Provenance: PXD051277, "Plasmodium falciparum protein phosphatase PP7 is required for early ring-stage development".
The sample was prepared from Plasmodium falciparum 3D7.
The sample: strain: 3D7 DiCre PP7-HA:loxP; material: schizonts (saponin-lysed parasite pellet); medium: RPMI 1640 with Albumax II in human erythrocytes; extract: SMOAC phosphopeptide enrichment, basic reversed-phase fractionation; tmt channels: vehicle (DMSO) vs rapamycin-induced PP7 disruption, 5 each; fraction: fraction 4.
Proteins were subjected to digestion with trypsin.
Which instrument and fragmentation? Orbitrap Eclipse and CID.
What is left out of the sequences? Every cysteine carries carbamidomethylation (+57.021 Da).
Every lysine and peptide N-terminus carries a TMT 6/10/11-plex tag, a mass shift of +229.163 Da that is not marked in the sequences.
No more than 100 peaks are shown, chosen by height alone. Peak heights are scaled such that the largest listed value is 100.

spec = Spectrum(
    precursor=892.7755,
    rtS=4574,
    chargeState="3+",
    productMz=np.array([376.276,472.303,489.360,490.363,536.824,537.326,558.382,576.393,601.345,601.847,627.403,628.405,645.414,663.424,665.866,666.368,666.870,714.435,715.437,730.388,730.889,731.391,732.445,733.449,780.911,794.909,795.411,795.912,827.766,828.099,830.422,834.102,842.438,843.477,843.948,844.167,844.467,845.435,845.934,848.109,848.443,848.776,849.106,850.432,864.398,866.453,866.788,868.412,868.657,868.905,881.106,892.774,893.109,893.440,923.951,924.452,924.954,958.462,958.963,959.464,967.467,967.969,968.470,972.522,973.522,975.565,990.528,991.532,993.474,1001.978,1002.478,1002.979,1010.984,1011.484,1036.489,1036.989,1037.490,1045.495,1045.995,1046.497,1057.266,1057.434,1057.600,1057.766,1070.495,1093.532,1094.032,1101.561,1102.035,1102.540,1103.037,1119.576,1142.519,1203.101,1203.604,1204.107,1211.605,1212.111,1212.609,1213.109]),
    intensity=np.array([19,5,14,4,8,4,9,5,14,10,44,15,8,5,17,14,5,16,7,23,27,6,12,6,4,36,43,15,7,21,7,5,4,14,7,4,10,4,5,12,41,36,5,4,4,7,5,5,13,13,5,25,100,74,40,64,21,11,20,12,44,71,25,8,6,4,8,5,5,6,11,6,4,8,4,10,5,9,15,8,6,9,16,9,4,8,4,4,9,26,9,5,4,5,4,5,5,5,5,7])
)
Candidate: KINEEEEEEEESSS[Phospho]LK
Match probability: 0.65
Also possible: KINEEEEEEEES[Phospho]SSLK (0.30)
The peaks do not settle the modification site.
Species: Plasmodium falciparum
Peak assignments, assuming the first:
376.276,y(1)
489.360,y(2)
830.422,y(5)
472.303,b(4)++
536.824,b(5)++
601.345,b(6)++
665.866,b(7)++
730.388,b(8)++
794.909,b(9)++
923.951,b(11)++
967.467,b(12)++
1010.984,b(13)++
558.382,y(3)-H3PO4
645.414,y(4)-H3PO4
732.445,y(5)-H3PO4
990.528,y(7)-H3PO4
1070.495,y(7)-H2O
1119.576,y(8)-H3PO4
850.432,b(10)-H2O++
958.462,b(12)-H2O++
958.963,b(12)-NH3++
1001.978,b(13)-H2O++
1002.478,b(13)-NH3++
1045.495,b(14)-H3PO4++
1102.035,b(15)-H3PO4++
1142.519,b(15)-NH3++
892.774,parent+++
490.363,y(2) isotope
537.326,b(5)++ isotope
601.847,b(6)++ isotope
666.368,b(7)++ isotope
666.870,b(7)++ 2nd isotope
730.889,b(8)++ isotope
731.391,b(8)++ 2nd isotope
733.449,y(5)-H3PO4 isotope
795.411,b(9)++ isotope
795.912,b(9)++ 2nd isotope
924.452,b(11)++ isotope
924.954,b(11)++ 2nd isotope
959.464,b(12)-NH3++ isotope
967.969,b(12)++ isotope
968.470,b(12)++ 2nd isotope
991.532,y(7)-H3PO4 isotope
1002.979,b(13)-NH3++ isotope
1011.484,b(13)++ isotope
1045.995,b(14)-H3PO4++ isotope
1046.497,b(14)-H3PO4++ 2nd isotope